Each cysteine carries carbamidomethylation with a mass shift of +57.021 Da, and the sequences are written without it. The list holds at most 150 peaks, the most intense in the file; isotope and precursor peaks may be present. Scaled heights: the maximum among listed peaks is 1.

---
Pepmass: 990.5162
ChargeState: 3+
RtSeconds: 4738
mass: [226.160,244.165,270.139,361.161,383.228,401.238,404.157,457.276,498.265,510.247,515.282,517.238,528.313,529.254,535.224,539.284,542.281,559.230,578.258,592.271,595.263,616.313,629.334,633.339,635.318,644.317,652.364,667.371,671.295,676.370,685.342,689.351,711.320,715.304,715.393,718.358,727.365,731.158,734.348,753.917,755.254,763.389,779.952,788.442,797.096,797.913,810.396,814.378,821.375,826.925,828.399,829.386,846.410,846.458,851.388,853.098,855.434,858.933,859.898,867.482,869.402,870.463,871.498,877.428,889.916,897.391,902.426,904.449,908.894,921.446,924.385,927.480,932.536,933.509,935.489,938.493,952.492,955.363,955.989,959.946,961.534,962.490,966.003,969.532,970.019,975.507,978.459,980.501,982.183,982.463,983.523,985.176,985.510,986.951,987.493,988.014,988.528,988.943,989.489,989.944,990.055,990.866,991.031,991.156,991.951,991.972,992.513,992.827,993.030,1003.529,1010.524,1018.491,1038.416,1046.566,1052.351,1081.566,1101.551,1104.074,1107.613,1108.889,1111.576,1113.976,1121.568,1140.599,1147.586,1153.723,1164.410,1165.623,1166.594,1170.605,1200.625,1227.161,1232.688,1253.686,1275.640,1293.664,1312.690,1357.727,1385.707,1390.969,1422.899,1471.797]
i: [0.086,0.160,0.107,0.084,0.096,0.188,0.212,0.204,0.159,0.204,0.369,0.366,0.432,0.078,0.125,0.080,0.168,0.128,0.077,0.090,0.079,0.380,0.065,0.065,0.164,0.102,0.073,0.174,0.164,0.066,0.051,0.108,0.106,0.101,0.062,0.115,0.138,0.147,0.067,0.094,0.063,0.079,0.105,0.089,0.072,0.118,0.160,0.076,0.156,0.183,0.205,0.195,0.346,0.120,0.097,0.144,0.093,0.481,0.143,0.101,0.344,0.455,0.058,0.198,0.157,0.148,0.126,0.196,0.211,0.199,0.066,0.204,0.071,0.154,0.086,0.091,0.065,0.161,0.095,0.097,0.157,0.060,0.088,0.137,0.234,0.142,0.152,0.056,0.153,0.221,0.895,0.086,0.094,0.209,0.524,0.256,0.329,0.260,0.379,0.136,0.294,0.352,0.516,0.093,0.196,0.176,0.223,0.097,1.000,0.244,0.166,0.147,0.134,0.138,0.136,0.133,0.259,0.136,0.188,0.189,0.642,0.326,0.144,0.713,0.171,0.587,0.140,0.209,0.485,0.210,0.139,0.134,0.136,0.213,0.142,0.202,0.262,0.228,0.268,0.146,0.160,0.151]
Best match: NAM[Oxidation]ALVTEPLFASVANALGNVENVANVPK - fairly high, 90%
Formula: C130H213N35O42S | Calculated monoisotopic mass: 2968.5328 Da | Bond coverage: 12 of 28 | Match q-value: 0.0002 | Precursor neutral mass: 2968.527 Da | Order not fixed by the main ion series: N1-A4, T7-E8, P9-A17, E22-V24, N26-V27, P28-K29
Annotation: y11 1140.599; y8 870.463; y5 528.313; b6 616.313; b5 517.238; b8 846.410; y12 1253.686; b4 404.157; b8-H2O 828.399; y4 457.276; b8-NH3 829.386; y10^2 542.281; y2 244.165; y9 969.532; y24^2 1227.161; y9-NH3 952.492

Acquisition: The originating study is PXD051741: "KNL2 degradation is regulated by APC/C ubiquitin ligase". The sample derives from Arabidopsis thaliana. Recorded for this sample: extract: IgG bead affinity purification, in-gel tryptic digest. Enzyme: trypsin. The instrument was maXis.